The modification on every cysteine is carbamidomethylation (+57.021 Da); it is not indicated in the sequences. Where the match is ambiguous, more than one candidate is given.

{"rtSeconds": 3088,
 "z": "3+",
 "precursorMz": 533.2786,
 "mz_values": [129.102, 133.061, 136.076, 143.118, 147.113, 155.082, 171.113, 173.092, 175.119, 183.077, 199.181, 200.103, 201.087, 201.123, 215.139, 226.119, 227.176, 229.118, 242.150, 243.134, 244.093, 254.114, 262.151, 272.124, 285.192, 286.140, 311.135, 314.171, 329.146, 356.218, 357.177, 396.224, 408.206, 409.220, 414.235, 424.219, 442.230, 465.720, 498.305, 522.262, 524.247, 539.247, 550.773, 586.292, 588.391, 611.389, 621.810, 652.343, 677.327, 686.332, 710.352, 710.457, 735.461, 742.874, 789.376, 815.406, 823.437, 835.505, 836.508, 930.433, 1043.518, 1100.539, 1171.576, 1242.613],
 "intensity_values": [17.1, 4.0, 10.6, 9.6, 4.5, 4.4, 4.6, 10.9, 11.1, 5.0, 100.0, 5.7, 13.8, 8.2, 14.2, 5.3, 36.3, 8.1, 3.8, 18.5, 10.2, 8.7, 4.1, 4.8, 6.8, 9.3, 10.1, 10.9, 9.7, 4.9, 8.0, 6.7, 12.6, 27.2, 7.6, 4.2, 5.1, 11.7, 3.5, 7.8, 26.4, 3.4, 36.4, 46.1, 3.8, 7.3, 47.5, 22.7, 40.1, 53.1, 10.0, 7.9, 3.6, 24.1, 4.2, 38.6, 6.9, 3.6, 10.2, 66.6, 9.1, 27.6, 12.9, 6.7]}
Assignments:
175.119  y1+
262.151  y2+
409.220  y3+
524.247  y4+
652.343  y5+
815.406  y6+
408.206  y6++
930.433  y7+
465.720  y7++
1043.518  y8+
522.262  y8++
1100.539  y9+
550.773  y9++
1171.576  y10+
586.292  y10++
1242.613  y11+
621.810  y11++
686.332  y12++
742.874  y13++
227.176  b2+
356.218  b3+
254.114  y4-NH3++
677.327  y12-H2O++
199.181  a2+
143.118  int(GI-CO)
171.113  int(GI)
173.092  int(EA-CO)
183.077  int(EA-H2O)
200.103  int(AAG)
201.087  int(EA)
201.123  int(ID-CO)
215.139  int(LE-CO)
229.118  int(ID)
242.150  int(AGI)
243.134  int(LE)
272.124  int(EAA)
286.140  int(GID)
314.171  int(LEA)
329.146  int(EAAG)
357.177  int(AGID)
136.076  immonium Y
Putative IDs: {"ILEAAGIDYKDFSR": "confident, 99%"}
Modifications: none
Chemical formula: C72H112N18O23
Calculated monoisotopic mass: 1596.8148 Da
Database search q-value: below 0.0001
Measured neutral mass: 1596.814 Da
Order not fixed by the main ion series: none

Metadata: Species listed for the study: Sulfurospirillum multivorans and Sulfurospirillum cavolei NBRC 109482. Recorded for this sample: material: cells; extract: crude extract, short SDS gel cleanup. Digest: trypsin. Spectra were acquired by HCD fragmentation; the instrument was Orbitrap Fusion.